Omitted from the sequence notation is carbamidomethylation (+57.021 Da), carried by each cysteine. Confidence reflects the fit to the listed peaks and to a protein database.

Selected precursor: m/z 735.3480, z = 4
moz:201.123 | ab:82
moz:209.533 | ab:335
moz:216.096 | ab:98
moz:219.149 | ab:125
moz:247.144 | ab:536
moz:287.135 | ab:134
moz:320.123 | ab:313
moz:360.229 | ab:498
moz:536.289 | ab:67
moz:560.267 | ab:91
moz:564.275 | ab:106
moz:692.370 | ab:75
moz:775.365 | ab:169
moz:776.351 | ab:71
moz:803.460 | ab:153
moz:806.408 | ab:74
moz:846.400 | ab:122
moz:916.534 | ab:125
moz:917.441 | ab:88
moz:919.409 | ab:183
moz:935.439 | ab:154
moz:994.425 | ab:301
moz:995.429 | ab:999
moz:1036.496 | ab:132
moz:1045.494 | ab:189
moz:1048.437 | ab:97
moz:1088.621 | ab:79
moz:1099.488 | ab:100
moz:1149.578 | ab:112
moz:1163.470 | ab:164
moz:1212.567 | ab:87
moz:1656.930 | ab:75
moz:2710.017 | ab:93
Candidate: DAIKEM(ox)AAAAGIANTAFIDEPFDHM(ox)TR - highly likely
Precursor mass error: -0.3 ppm; From protein: Allophycocyanin subunit beta-18 (apcF, O68967); Observed mass: 2937.363 Da; Stretches of unproven order: D1-A7, A10-G11, I12-I18, P21-D23, H24-R27
Annotation: 1045.49 b11, 919.41 y7, 775.37 b7, 1163.47 y9, 846.40 b8, 1048.44 y8, 560.27 y4, 917.44 b9, 1212.57 y10-CH4SO

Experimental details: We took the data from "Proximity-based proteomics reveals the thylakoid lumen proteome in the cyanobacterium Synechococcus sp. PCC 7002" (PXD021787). The study's record names Synechococcus sp. and Picosynechococcus sp. PCC 7002. APEX2 proximity labelling was used to map the thylakoid lumen proteome of the cyanobacterium Synechococcus sp. PCC 7002. Biotinylated proteins from cells expressing lumen-targeted PsbU-APEX2 were compared with those from cells expressing cytoplasmic GFP-APEX2 (two independent samples each) by label-free proteomics. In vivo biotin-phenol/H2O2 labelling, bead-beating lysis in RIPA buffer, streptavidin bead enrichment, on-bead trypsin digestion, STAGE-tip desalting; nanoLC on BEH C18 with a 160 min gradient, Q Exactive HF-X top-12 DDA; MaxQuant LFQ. The protease here was trypsin. Which instrument? Q Exactive HF-X. Note that fragments of known charge are reported as if singly charged.